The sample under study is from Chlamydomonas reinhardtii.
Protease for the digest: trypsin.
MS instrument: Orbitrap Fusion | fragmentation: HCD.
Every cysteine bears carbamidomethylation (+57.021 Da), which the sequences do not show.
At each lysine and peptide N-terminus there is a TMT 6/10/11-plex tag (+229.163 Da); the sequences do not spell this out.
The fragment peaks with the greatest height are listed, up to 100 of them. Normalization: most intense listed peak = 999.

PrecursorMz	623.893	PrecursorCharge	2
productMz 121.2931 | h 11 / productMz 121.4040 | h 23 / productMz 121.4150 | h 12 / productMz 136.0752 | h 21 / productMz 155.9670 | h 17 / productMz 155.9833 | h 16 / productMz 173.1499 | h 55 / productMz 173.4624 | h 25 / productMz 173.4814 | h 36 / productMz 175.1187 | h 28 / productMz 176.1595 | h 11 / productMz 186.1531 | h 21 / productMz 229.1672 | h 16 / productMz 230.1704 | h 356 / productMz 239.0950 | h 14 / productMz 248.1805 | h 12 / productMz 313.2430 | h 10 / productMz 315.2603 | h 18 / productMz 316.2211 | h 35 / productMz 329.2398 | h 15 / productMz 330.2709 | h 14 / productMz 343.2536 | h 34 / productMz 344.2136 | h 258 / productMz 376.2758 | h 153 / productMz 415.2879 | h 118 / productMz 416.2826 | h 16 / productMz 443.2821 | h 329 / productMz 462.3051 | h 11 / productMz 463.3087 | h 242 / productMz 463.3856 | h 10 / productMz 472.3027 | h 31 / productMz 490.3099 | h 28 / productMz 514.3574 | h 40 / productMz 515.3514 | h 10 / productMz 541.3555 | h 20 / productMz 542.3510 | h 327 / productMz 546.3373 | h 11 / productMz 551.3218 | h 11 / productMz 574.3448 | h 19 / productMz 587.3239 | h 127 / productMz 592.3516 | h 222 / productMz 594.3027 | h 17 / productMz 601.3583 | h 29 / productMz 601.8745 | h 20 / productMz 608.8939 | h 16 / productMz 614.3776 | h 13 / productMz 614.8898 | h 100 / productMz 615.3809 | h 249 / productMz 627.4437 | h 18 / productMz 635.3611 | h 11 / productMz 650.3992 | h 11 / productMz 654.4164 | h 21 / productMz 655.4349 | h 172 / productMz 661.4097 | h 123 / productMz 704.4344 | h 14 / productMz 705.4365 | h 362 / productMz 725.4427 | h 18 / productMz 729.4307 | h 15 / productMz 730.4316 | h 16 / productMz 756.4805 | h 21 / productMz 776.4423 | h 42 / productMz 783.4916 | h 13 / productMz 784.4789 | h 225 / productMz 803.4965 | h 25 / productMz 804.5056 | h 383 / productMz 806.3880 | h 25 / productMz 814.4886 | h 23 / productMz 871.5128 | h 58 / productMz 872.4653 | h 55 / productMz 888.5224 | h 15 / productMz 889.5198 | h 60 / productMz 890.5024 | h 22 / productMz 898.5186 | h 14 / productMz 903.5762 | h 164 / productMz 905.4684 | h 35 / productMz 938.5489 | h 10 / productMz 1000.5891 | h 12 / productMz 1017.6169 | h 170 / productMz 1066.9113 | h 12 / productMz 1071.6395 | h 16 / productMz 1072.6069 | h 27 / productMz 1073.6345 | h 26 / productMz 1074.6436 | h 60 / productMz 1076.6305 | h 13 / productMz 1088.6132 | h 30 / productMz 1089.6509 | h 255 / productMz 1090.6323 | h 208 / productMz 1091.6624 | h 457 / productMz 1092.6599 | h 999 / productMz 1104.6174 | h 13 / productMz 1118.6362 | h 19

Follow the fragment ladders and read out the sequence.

The neutral mass calculated from the precursor m/z 623.893 and charge 2+ is 1245.771 Da.

y series | from C-terminus | start H2O + H+ (19.018):
y1 376.2758: +357.2580 = K(+229.16)
y2 463.3087: +87.0329 = S
y3 592.3516: +129.0429 = E
y4 705.4365: +113.0849 = L/I
y5 804.5056: +99.0691 = V
y6 903.5762: +99.0706 = V
Intact peptide (MH+) less the final y ion: 343.20 = N with the terminal +229.16

The b series is read from the N-terminus and starts from a proton (1.007):
b1 344.2136: +343.2063 = N with the terminal +229.16
b2 443.2821: +99.0685 = V
b3 542.3510: +99.0689 = V
b4 655.4349: +113.0839 = L/I
b5 784.4789: +129.0440 = E
b6 871.5128: +87.0339 = S
Between the last b ion and the whole peptide (MH+ - H2O): 357.26 = K(+229.16)

Calculated mass 1245.770 Da; matched peptide NVVLESK. The mass differences alone cannot distinguish L from I.

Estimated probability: 99%
Identified fragments:
* 230.1704 = whole tag
* 316.2211 = a1
* 344.2136 = b1
* 376.2758 = y1
* 415.2879 = a2
* 443.2821 = b2
* 463.3087 = y2
* 514.3574 = a3
* 542.3510 = b3
* 574.3448 = y3-H2O
* 592.3516 = y3
* 614.8898 = prec-H2O^2
* 615.3809 = prec-NH3^2
* 627.4437 = a4
* 655.4349 = b4
* 705.4365 = y4
* 756.4805 = a5
* 784.4789 = b5
* 804.5056 = y5
* 871.5128 = b6
* 903.5762 = y6